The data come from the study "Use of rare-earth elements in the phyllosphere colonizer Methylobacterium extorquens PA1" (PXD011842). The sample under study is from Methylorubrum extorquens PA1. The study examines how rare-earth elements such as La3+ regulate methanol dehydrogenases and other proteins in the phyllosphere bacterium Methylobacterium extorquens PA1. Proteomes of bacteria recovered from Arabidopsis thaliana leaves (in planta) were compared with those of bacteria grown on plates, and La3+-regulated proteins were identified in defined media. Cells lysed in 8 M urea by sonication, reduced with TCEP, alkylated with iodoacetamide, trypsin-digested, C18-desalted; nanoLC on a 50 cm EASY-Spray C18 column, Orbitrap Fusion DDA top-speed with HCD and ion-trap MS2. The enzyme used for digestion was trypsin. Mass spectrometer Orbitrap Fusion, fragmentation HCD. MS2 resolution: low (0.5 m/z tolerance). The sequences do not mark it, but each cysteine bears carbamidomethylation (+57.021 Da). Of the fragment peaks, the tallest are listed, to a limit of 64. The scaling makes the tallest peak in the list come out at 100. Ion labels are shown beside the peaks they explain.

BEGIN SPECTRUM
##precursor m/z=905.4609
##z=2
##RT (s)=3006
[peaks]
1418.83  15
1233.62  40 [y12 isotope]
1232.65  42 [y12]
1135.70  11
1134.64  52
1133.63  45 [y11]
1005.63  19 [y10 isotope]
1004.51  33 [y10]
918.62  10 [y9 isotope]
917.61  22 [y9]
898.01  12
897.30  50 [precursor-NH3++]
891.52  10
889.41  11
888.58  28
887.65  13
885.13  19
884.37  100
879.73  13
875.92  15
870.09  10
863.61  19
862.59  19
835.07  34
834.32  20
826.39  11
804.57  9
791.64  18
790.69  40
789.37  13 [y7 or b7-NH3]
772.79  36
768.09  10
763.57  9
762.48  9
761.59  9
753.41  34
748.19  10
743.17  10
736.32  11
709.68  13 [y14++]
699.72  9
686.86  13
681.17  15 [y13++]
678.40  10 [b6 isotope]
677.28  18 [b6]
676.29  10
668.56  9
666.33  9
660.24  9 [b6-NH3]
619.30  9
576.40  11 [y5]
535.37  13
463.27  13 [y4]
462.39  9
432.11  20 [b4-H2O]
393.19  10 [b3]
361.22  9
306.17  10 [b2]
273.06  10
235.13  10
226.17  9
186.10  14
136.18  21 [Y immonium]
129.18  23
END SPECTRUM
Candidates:
#1 (carb)-VYSGKVESGANVINSSR (confidence 85%)
Mods: carbamylation on the N-terminus
Elemental formula: C75H124N24O28
Calculated monoisotopic mass: 1808.9017 Da
Backbone bonds with an ion: 9 of 16
Protein's organism: Methylorubrum extorquens
Order taken from the database: V1-Y2, G9-V12, N14-R17